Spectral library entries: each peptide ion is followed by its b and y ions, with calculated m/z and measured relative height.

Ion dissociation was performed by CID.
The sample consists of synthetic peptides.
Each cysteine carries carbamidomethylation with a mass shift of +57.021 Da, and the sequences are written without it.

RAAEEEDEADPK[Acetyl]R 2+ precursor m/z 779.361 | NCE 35
moz = 428.225; int = 3; id = b4
moz = 442.277; int = 68; id = y3
moz = 557.304; int = 3; id = y4
moz = 628.341; int = 3; id = y5
moz = 686.310; int = 4; id = b6
moz = 757.384; int = 14; id = y6
moz = 801.337; int = 19; id = b7
moz = 872.411; int = 4; id = y7
moz = 930.380; int = 6; id = b8
moz = 1001.453; int = 3; id = y8
moz = 1116.444; int = 100; id = b10
moz = 1130.496; int = 3; id = y9
moz = 1383.602; int = 2; id = b12
moz = 1401.613; int = 2; id = y12

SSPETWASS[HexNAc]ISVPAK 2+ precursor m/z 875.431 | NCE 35
moz = 315.203; int = 100; id = y3
moz = 401.167; int = 2; id = b4
moz = 414.271; int = 44; id = y4
moz = 501.303; int = 19; id = y5
moz = 502.214; int = 6; id = b5
moz = 614.387; int = 11; id = y6
moz = 688.294; int = 17; id = b6
moz = 759.331; int = 13; id = b7
moz = 788.399; int = 61; id = y13^2
moz = 831.915; int = 5; id = y14^2
moz = 846.363; int = 10; id = b8
moz = 904.499; int = 8; id = y7
moz = 991.531; int = 11; id = y8
moz = 1062.568; int = 13; id = y9
moz = 1248.647; int = 6; id = y10
moz = 1249.558; int = 4; id = b10
moz = 1336.590; int = 7; id = b11
moz = 1349.695; int = 3; id = y11
moz = 1435.659; int = 6; id = b12
moz = 1603.749; int = 2; id = b14

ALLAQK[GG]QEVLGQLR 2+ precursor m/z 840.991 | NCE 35
moz = 288.203; int = 12; id = y2
moz = 298.213; int = 10; id = b3
moz = 369.250; int = 8; id = b4
moz = 416.262; int = 11; id = y3
moz = 471.772; int = 1; id = y8^2
moz = 473.283; int = 100; id = y4
moz = 497.308; int = 6; id = b5
moz = 498.777; int = 1; id = b8^2
moz = 586.367; int = 87; id = y5
moz = 592.841; int = 10; id = y9^2
moz = 604.854; int = 5; id = b10^2
moz = 656.870; int = 12; id = y10^2
moz = 685.436; int = 44; id = y6
moz = 692.389; int = 59; id = y11^2
moz = 739.446; int = 26; id = b6
moz = 748.931; int = 49; id = y12^2
moz = 753.936; int = 2; id = b13^2
moz = 805.473; int = 10; id = y13^2
moz = 814.478; int = 41; id = y7
moz = 867.505; int = 12; id = b7
moz = 942.537; int = 69; id = y8
moz = 996.547; int = 15; id = b8
moz = 1095.616; int = 34; id = b9
moz = 1184.675; int = 48; id = y9
moz = 1208.700; int = 55; id = b10
moz = 1265.721; int = 9; id = b11
moz = 1312.733; int = 18; id = y10
moz = 1383.770; int = 11; id = y11
moz = 1393.780; int = 13; id = b12
moz = 1506.864; int = 15; id = b13

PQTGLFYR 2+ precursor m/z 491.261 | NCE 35
moz = 175.119; int = 4; id = y1
moz = 226.119; int = 36; id = b2
moz = 327.166; int = 12; id = b3
moz = 328.182; int = 2; id = y5^2
moz = 338.182; int = 5; id = y2
moz = 384.188; int = 1; id = b4
moz = 442.735; int = 4; id = y7^2
moz = 485.251; int = 27; id = y3
moz = 598.335; int = 22; id = y4
moz = 644.340; int = 2; id = b6
moz = 655.356; int = 24; id = y5
moz = 756.404; int = 100; id = y6
moz = 807.404; int = 1; id = b7
moz = 884.462; int = 11; id = y7

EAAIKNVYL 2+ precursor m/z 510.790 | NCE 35
moz = 201.087; int = 8; id = b2
moz = 272.124; int = 10; id = b3
moz = 295.165; int = 100; id = y2
moz = 363.711; int = 3; id = b7^2
moz = 385.208; int = 14; id = b4
moz = 394.234; int = 5; id = y3
moz = 410.750; int = 12; id = y7^2
moz = 445.243; int = 88; id = b8^2
moz = 446.269; int = 3; id = y8^2
moz = 636.372; int = 88; id = y5
moz = 726.414; int = 39; id = b7
moz = 749.456; int = 24; id = y6
moz = 820.493; int = 20; id = y7
moz = 889.478; int = 47; id = b8

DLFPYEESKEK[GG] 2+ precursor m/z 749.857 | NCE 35
moz = 229.118; int = 4; id = b2
moz = 261.156; int = 5; id = y1
moz = 376.187; int = 7; id = b3
moz = 390.198; int = 5; id = y2
moz = 473.239; int = 1; id = b4
moz = 513.741; int = 1; id = y7^2
moz = 518.293; int = 5; id = y3
moz = 562.267; int = 100; id = y8^2
moz = 605.325; int = 9; id = y4
moz = 636.303; int = 69; id = b5
moz = 692.343; int = 10; id = y10^2
moz = 734.368; int = 8; id = y5
moz = 765.345; int = 3; id = b6
moz = 863.411; int = 9; id = y6
moz = 894.388; int = 3; id = b7
moz = 981.420; int = 3; id = b8
moz = 1026.474; int = 4; id = y7
moz = 1109.515; int = 2; id = b9
moz = 1123.527; int = 68; id = y8
moz = 1238.558; int = 6; id = b10
moz = 1270.595; int = 1; id = y9